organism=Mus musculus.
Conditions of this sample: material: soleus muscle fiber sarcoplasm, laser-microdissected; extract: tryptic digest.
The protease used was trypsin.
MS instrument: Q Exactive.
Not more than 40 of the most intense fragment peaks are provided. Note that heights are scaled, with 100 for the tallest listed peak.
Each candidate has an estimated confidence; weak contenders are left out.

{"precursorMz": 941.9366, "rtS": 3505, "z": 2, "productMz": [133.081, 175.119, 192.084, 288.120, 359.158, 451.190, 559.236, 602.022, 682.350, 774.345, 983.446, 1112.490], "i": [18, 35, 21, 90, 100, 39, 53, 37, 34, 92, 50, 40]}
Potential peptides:
* (+57.02)-TEAAEIVEGEDSAYSVR [doubtful, 35%]
* another sequence or form [leaning, 65%]
Fragment annotation:
* 175.119 = y1
* 288.120 = b2
* 359.158 = b3
* 559.236 = b5
* 682.350 = y6
* 983.446 = y9
* 1112.490 = y10